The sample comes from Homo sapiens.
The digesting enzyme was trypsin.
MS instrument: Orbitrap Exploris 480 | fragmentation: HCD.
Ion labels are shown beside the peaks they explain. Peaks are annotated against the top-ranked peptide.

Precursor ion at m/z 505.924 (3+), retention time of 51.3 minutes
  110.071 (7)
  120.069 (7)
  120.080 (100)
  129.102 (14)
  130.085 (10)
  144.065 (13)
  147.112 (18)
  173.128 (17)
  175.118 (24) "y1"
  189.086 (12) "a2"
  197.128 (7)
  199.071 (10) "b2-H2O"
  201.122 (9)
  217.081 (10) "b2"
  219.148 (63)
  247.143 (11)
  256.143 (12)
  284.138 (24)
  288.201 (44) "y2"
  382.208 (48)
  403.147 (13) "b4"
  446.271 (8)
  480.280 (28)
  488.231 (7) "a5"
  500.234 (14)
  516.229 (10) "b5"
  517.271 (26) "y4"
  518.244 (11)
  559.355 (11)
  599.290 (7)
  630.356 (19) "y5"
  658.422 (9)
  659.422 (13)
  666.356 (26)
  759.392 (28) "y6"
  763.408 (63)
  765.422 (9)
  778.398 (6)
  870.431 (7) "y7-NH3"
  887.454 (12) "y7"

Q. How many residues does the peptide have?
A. Residues: 13.

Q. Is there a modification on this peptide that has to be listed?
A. No.

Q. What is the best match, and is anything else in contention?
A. DTEGLIQEINDLR
ID confidence: high

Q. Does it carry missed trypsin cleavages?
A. No site was missed.

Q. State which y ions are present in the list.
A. y1, y2, y4, y5, y6 and y7.

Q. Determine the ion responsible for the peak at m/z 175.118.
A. What appears at m/z 175.118 is y1, namely the last residue (R), charge 1+.

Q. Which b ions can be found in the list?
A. b2, b4 and b5.